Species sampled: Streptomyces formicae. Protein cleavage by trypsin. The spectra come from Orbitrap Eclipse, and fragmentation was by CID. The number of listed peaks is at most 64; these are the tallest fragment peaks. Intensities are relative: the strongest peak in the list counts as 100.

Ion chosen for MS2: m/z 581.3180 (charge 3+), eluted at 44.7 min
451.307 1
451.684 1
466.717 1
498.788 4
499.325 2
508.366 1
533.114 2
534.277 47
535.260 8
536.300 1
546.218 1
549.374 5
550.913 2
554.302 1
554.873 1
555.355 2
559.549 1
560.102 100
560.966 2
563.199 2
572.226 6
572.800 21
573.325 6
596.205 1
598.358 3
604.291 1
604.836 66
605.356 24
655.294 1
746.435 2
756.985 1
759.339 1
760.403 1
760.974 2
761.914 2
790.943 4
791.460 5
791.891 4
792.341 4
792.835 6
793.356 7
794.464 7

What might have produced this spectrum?
(+304.21)-NDPDRLEM(+15.99)K(+304.21)
How sure: 0.98
Other possibilities: none close

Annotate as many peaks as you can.
  604.836 y7 2+
  534.277 b2
  572.800 b7 2+
  498.788 y5 2+
  598.358 y2
  451.307 y1

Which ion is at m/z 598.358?
That peak, m/z 598.358, is y2: the last 2 residues (MK), charge 1+.

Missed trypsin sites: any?
1 left uncut: after R5.

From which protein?
Large ribosomal subunit protein bL33 (rpmG, A0A291QE50), residues 30 to 38.

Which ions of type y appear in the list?
y1, y2, y5 and y7.